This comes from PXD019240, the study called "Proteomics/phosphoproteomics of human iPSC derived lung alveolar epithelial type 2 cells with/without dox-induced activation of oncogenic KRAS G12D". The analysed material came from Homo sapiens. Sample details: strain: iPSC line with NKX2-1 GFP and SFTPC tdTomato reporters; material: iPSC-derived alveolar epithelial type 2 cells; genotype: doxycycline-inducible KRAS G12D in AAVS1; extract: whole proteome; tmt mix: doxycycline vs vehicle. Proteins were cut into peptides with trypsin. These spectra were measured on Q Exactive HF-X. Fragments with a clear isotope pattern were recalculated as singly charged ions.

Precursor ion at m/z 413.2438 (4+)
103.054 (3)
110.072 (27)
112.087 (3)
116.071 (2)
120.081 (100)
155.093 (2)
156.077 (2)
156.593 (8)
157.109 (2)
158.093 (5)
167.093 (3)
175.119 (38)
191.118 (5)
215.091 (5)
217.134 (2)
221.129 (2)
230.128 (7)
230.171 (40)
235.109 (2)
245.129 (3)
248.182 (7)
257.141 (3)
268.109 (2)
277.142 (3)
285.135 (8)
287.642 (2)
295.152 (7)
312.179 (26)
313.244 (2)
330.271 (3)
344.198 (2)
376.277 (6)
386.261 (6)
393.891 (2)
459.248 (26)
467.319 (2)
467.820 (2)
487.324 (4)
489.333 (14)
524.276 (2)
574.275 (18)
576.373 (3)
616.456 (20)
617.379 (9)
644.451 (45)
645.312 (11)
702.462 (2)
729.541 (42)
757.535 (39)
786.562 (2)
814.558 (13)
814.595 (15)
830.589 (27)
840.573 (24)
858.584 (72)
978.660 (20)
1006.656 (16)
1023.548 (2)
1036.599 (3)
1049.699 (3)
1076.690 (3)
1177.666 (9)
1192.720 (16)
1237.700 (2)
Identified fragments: 120.081 is imm. F, 858.584 is b4, 644.451 is b2, 729.541 is a3, 230.171 is whole tag, 757.535 is b3, 175.119 is y1, 110.072 is imm. H, 830.589 is a4, 459.248 is y3, 312.179 is y2, 840.573 is b4-H2O, 616.456 is a2, 574.275 is y4, 645.312 is y5, 156.593 is y2^2+, 285.135 is internal FH, 295.152 is y2-NH3, 230.128 is y3^2+, 158.093 is y1-NH3, 257.141 is internal FH-CO, 1076.690 is b6, 112.087 is imm. R-NH3, 157.109 is y1-H2O, 287.642 is y4^2+
Peptide candidates:
1. (tmt)-GK(tmt)ITFADFHR (very high, 99%)
Mods: a TMT 6/10/11-plex tag on the N-terminus and a TMT 6/10/11-plex tag on K2 | Molecular formula: C71[13C]8H122N18[15N]2O18 | Monoisotopic mass: 1648.9455 Da | Mass error: +0.4 ppm | Organism: Homo sapiens | Stretches of unproven order: G1-K2